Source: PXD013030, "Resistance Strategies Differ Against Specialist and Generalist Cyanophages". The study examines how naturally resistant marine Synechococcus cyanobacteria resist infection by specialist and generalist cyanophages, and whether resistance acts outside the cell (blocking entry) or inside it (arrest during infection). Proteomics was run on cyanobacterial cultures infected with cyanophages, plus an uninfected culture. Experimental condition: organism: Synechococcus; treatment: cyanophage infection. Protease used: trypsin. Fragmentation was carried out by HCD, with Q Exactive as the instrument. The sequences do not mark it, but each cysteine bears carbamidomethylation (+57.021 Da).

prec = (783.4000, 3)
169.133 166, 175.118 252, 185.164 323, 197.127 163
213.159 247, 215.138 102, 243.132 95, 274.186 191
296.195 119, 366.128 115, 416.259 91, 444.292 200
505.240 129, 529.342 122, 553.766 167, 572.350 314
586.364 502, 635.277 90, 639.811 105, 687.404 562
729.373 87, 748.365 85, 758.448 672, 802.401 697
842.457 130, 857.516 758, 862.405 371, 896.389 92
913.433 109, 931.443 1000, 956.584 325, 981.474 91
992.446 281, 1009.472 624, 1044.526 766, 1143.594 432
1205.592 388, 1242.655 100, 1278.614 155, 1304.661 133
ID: LPNFFENFPVVLQ(+0.98)DDQGIVR
Match confidence: 0.99
Modified residues: deamidation on Q13
Elemental formula: C109H162N26O32
Theoretical neutral mass: 2347.1848 Da
Mass error: -2.8 ppm
Matched intensity: 65%
Bond coverage: 12 of 19
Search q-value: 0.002
Observed mass: 2347.178 Da
Ion assignments:
ion	m/z
internal PV-CO	169.133
y1	175.118
internal VL-CO	185.164
internal PV	197.127
internal VL	213.159
internal LQ(+0.98)-CO	215.138
internal LQ(+0.98)	243.132
y2	274.186
internal PVV	296.195
y4	444.292
y5	572.350
internal PNFFE	635.277
b6	748.365
y7	802.401
b7	862.405
y8-H2O	913.433
y8	931.443
a8	981.474
b8-NH3	992.446
b8	1009.472
y9	1044.526
y10	1143.594
b10	1205.592
y11	1242.655
b11	1304.661